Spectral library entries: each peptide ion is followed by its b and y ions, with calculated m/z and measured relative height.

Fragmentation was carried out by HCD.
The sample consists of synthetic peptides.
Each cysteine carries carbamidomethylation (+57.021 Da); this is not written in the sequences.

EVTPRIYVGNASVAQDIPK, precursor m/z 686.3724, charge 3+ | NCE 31
1585.833  2 (b15)
1287.669  5 (b12)
1200.637  5 (b11)
1129.600  14 (b10)
1099.574  6 (y11)
1042.553  4 (y10)
1015.557  19 (b9)
958.536  15 (b8)
928.510  11 (y9)
914.999  19 (y17++)
864.476  12 (y16++)
859.467  15 (b7)
857.473  49 (y8)
770.441  33 (y7)
696.404  5 (b6)
671.372  78 (y6)
644.338  3 (b12++)
600.822  9 (b11++)
600.335  17 (y5)
583.320  7 (b5)
565.304  9 (b10++)
508.282  2 (b9++)
472.277  9 (y4)
385.724  2 (y7++)
357.250  15 (y3)
336.190  2 (y6++)
330.166  5 (b3)
244.166  100 (y2)
229.118  19 (b2)
147.113  17 (y1)

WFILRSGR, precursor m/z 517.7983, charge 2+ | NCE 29
860.478  33 (b7)
848.510  13 (y7)
701.442  56 (y6)
588.358  28 (y5)
447.239  12 (b3)
424.759  49 (y7++)
351.224  35 (y6++)
334.155  100 (b2)
319.172  41 (y3)
294.682  8 (y5++)
175.119  40 (y1)

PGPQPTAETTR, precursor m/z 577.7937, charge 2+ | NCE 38
1057.527  12 (y10)
1000.506  5 (y9)
903.453  7 (y8)
775.394  100 (y7)
678.342  5 (y6)
578.293  5 (b6)
577.294  7 (y5)
506.257  3 (y4)
388.201  6 (y7++)
380.193  10 (b4)
377.214  4 (y3)
252.134  3 (b3)
175.119  5 (y1)
155.081  14 (b2)

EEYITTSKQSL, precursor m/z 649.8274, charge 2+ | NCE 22
1167.553  3 (b10)
1080.521  10 (b9)
1040.562  18 (y9)
952.462  3 (b8)
877.499  23 (y8)
824.367  1 (b7)
764.415  100 (y7)
737.335  2 (b6)
663.367  41 (y6)
636.288  8 (b5)
585.306  1 (y10++)
584.280  18 (b10++)
562.320  25 (y5)
540.764  5 (b9++)
535.240  19 (b4)
520.785  12 (y9++)
475.287  12 (y4)
439.253  3 (y8++)
422.156  51 (b3)
347.193  7 (y3)
259.092  40 (b2)
219.134  34 (y2)
132.102  9 (y1)

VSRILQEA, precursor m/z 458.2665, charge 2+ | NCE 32
826.478  20 (b7)
816.457  22 (y7)
729.425  8 (y6)
697.436  100 (b6)
569.377  78 (b5)
456.293  21 (b4)
349.221  7 (b6++)
347.156  3 (y3)
343.209  30 (b3)
285.192  4 (b5++)
219.098  6 (y2)
187.108  4 (b2)

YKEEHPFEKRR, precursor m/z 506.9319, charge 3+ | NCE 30
832.479  1 (y6)
687.310  3 (b5)
678.363  22 (y10++)
672.838  2 (b10++)
614.315  100 (y9++)
549.794  19 (y8++)
485.272  16 (y7++)
459.315  2 (y3)
421.208  3 (b3)
416.743  11 (y6++)
292.166  8 (b2)
230.161  4 (y3++)
175.119  6 (y1)

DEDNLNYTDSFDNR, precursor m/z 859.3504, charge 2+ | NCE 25
1473.624  4 (y12)
1358.597  4 (y11)
1244.554  16 (y10)
1131.470  100 (y9)
1017.427  65 (y8)
864.337  12 (b7)
854.364  85 (y7)
753.316  36 (y6)
737.316  3 (y12++)
701.274  4 (b6)
638.289  26 (y5)
587.231  40 (b5)
551.257  8 (y4)
474.147  22 (b4)
404.189  13 (y3)
360.104  11 (b3)
289.162  22 (y2)
245.077  19 (b2)
175.119  3 (y1)

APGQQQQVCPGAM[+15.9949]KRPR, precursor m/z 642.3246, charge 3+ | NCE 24
927.465  5 (y16++)
878.938  100 (y15++)
875.927  5 (b16++)
850.428  8 (y14++)
827.401  5 (b15++)
786.398  60 (y13++)
738.353  5 (b7)
722.369  58 (y12++)
658.340  28 (y11++)
610.294  12 (b6)
594.310  23 (y10++)
544.776  18 (y9++)
482.236  10 (b5)
464.761  20 (y8++)
354.177  20 (b4)
226.119  8 (b3)
169.097  18 (b2)

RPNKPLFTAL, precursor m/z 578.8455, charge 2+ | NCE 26
954.552  7 (b8)
853.504  45 (b7)
706.436  27 (b6)
661.392  8 (y6)
513.298  100 (b9++)
496.299  19 (b4)
477.780  38 (b8++)
427.256  24 (b7++)
304.187  11 (y3)
254.161  10 (b2)
203.139  11 (y2)
132.102  12 (y1)

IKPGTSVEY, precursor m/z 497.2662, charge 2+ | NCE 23
880.441  6 (y8)
812.451  35 (b8)
752.346  100 (y7)
683.409  12 (b7)
584.340  1 (b6)
406.729  7 (b8++)
311.124  5 (y2)
242.186  41 (b2)
182.081  29 (y1)

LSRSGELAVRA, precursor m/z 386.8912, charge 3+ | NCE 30
802.442  3 (y8)
743.405  8 (b7)
715.410  4 (y7)
658.388  1 (y6)
630.321  63 (b6)
529.346  20 (y5)
523.291  100 (y10++)
501.278  7 (b5)
479.775  8 (y9++)
444.257  2 (b4)
416.262  72 (y4)
358.208  8 (y7++)
357.224  2 (b3)
345.224  39 (y3)
315.664  3 (b6++)
265.176  1 (y5++)
246.156  7 (y2)
208.634  3 (y4++)
201.123  1 (b2)

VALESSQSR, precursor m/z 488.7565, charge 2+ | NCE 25
877.437  37 (y8)
806.400  97 (y7)
693.316  82 (y6)
564.274  100 (y5)
500.271  4 (b5)
477.242  31 (y4)
439.222  11 (y8++)
413.239  14 (b4)
403.704  61 (y7++)
390.210  8 (y3)
347.162  3 (y6++)
284.197  23 (b3)
262.151  7 (y2)
175.119  2 (y1)
171.113  63 (b2)